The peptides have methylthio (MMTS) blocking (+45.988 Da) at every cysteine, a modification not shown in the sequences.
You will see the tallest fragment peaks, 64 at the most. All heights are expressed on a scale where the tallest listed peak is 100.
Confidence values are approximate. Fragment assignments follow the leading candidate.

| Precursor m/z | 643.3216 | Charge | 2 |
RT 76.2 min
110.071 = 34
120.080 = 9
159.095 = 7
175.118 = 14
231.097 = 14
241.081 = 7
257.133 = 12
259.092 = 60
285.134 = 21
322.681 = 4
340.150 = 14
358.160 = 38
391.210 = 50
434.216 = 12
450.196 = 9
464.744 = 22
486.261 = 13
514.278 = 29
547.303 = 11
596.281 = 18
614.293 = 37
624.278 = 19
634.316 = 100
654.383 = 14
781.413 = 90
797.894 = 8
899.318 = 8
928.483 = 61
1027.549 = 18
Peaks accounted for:
175.118: y1
434.216: y3
547.303: y4
322.681: y5(2+)
781.413: y6
391.210: y6(2+)
928.483: y7
464.744: y7(2+)
1027.549: y8
514.278: y8(2+)
259.092: b2
358.160: b3
241.081: b2-H2O
340.150: b3-H2O
624.278: b5-H2O
231.097: a2
634.316: precursor-H2O(2+)
285.134: int. FH
110.071: Imm-H
120.080: Imm-F
Peptide call: EEVFHPIMQR
Estimated probability: 99%
Elemental formula: C57H88N16O16S
Bonds covered: 7 of 9
Precursor neutral mass: 1284.629 Da
Specificity: one end was not made by the enzyme
Order taken from the database: M8-Q9

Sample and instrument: enzyme=trypsin. Which instrument? LTQ Orbitrap Elite.